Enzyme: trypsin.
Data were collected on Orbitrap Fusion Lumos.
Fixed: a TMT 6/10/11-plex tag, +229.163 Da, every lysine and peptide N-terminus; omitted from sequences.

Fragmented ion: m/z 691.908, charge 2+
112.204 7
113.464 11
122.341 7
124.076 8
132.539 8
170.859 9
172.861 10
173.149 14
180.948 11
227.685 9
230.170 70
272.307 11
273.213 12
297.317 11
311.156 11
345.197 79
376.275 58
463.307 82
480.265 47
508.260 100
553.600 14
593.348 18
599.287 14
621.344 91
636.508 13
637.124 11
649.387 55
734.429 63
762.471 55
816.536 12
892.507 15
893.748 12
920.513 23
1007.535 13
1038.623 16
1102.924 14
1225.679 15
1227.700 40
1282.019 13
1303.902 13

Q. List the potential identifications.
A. DYILWSK
Probability correct: 99%

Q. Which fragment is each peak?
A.
- 230.170: cleaved tag
- 345.197: b1
- 376.275: y1
- 463.307: y2
- 480.265: a2
- 508.260: b2
- 593.348: a3
- 621.344: b3
- 649.387: y3
- 734.429: b4
- 762.471: y4
- 892.507: a5
- 920.513: b5
- 1007.535: b6
- 1038.623: y6

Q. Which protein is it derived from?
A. FHF complex subunit HOOK interacting protein 1A (FHIP1A, A0A8C0N376), residues 460 to 466; number of other genes with the same peptide: 3.

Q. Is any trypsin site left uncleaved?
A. No.

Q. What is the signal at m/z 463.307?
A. m/z 463.307 is labelled y2, which refers to the last 2 residues (SK), charge 1+.